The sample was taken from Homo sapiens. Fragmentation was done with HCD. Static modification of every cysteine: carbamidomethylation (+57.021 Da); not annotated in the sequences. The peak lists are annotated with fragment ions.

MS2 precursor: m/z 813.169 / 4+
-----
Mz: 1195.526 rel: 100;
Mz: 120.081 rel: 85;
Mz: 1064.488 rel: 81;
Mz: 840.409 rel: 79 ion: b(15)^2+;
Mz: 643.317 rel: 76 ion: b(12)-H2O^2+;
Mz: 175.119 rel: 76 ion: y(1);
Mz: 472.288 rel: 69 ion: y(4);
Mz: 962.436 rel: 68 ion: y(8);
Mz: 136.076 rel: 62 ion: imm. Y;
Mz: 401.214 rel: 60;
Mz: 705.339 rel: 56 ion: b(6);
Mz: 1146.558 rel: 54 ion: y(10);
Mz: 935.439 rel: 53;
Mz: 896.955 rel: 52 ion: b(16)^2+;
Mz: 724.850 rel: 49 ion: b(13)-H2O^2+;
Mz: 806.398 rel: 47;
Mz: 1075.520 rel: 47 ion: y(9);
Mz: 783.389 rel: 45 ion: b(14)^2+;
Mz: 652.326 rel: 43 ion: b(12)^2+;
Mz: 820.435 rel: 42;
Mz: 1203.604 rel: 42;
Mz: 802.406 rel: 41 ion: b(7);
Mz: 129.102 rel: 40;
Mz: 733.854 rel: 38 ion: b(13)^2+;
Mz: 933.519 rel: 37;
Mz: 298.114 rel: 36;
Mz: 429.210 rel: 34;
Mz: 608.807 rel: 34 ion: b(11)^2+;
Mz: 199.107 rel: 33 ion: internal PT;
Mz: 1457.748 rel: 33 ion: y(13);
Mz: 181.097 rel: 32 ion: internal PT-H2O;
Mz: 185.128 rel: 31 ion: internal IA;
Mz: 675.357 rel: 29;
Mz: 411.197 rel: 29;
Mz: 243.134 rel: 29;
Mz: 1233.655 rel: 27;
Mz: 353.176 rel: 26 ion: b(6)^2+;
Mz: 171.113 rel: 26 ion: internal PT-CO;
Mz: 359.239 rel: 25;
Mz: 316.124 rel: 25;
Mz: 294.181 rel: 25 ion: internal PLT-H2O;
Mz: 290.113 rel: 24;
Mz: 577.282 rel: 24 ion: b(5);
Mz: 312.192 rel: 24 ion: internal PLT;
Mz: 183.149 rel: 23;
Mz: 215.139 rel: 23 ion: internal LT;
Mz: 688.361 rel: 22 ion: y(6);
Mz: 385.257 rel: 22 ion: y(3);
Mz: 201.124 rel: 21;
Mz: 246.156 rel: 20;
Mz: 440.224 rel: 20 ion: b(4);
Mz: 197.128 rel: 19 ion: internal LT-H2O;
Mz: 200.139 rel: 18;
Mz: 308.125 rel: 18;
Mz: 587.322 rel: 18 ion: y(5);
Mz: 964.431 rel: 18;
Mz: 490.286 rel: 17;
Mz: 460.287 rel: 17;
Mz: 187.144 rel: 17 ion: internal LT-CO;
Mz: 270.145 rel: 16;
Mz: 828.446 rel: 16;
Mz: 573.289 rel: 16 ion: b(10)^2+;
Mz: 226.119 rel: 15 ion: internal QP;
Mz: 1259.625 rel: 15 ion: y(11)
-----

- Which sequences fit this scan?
  1. PRADHQPLTEASYVNLPTIALCNTDSPLR, confident